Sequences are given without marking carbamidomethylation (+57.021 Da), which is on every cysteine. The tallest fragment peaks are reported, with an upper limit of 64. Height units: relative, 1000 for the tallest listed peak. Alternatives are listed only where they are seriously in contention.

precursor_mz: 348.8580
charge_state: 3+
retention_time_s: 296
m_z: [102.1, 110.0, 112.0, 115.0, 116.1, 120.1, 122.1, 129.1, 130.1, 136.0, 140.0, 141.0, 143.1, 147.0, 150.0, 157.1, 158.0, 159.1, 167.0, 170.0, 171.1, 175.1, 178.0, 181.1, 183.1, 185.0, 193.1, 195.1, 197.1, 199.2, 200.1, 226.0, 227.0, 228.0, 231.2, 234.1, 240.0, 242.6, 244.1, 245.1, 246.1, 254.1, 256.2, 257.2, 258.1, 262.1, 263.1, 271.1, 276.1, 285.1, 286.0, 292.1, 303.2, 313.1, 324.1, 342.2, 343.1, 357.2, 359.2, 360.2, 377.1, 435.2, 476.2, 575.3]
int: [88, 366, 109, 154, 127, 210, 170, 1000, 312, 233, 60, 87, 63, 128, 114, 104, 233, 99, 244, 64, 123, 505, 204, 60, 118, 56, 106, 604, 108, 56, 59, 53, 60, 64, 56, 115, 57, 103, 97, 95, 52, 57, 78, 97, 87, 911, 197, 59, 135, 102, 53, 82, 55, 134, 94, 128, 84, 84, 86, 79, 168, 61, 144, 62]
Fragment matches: 175.1 = y1, 262.1 = y2, 377.1 = y3, 476.2 = y4, 575.3 = y5, 195.1 = b2, 342.2 = b3, 285.1 = b5²⁺, 157.1 = y1-H2O, 244.1 = y2-H2O, 167.0 = a2, 110.0 = immonium H, 120.1 = immonium F
Call: GHFKVVDSR
Match probability: 99%
PTMs: none
Mass error: +0.9 ppm
Backbone bonds with an ion: 7 of 8
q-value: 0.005
Source protein: pre-rRNA 2'-O-ribose RNA methyltransferase FTSJ3 (FTSJ3, Q8IY81)
Observed mass: 1043.552 Da

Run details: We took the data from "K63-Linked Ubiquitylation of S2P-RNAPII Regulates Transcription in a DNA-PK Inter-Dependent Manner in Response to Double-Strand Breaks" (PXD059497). Sample source (organism): Homo sapiens. Conditions of this sample: strain: U2OS; material: cell lysate immunoprecipitate; treatment: neocarzinostatin; time: 2 h; antibody: S2P-RNAPII; extract: immunoprecipitation, on-bead digestion. Peptides were generated by digestion with trypsin. Measured on Orbitrap Fusion Lumos (HCD). Fragment tolerance: 0.5 m/z.